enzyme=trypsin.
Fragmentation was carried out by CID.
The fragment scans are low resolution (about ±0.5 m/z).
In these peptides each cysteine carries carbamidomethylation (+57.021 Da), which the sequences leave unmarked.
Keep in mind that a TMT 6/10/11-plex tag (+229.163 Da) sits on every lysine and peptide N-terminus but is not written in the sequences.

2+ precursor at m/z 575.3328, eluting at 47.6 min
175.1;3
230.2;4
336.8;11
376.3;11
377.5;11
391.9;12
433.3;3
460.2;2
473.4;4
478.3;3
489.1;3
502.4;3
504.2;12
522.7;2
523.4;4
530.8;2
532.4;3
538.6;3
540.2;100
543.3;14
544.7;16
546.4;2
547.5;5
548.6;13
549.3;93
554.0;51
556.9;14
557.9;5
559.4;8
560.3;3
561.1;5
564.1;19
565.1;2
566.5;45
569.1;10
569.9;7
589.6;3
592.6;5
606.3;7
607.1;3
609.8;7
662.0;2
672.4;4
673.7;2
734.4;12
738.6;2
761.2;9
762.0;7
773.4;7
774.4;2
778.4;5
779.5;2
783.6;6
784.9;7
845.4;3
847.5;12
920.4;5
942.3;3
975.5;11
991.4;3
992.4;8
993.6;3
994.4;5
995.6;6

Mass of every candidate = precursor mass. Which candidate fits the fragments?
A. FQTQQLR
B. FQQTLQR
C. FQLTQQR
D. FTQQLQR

D, which is FTQQLQR. Ion types: b and y; matched: 7 for A, 6 for B, 6 for C and 11 for D.

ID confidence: 0.95
Peaks accounted for: 566.5 = p-18^2 | 734.4 = b4 | 847.5 = b5 | 336.8 = y5^2 | 975.5 = b6 | 773.4 = y6 | 606.3 = b3 | 672.4 = y5 | 175.1 = y1 | 478.3 = b2 | 774.4 = y6 iso1 | 460.2 = b2-18